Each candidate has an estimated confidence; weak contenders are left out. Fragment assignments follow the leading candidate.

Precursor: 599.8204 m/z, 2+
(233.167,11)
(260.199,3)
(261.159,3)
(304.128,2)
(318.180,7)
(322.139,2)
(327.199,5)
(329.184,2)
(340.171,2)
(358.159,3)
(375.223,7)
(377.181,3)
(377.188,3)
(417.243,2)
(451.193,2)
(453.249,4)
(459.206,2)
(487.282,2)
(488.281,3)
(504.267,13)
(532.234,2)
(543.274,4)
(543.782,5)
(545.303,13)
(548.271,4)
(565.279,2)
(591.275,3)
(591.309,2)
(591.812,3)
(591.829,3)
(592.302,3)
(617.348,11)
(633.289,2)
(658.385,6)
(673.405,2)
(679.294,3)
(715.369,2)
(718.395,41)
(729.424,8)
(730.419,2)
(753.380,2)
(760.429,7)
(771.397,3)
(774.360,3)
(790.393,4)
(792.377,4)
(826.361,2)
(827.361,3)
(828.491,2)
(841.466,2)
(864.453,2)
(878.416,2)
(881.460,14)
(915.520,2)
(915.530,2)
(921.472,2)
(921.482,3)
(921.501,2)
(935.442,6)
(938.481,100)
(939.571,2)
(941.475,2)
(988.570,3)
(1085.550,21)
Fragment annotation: 260.199 -> y2 +LK, 375.223 -> y3 +D, 504.267 -> y4 +E, 617.348 -> y5 +I, 718.395 -> y6 +T, 881.460 -> y7 +Y, 938.481 -> y8 +G, 1085.550 -> y9 +F, 543.274 -> y9^2, 261.159 -> b2 +LF, 318.180 -> b3 +G, 233.167 -> a2, 591.309 -> prec-NH3^2, 304.128 -> GYT-H2O internal, 322.139 -> GYT internal, 358.159 -> IED internal, 459.206 -> TIED internal, 591.812 -> prec-NH3^2 iso1
Sequence: LFGYTIEDLK (prob. 0.99)
Precursor error: -1.6 ppm
Explained intensity: 63%
Bond coverage: 8 of 9
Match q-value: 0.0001
Observed mass: 1197.626 Da
Another precursor seems to contribute: IASGSLGQGLSVALGAAQAK [z=3] - 329.184 -> b4, 417.243 -> y4, 488.281 -> y5, 545.303 -> y6, 658.385 -> y7, 729.424 -> y8, 771.397 -> b9, 828.491 -> y9, 915.520 -> y10

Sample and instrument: This one is from Flavobacterium sp. F52. Experimental condition: material: whole cells; medium: minimal A medium with glucose. The sample was digested using trypsin. Data acquired on Orbitrap Fusion.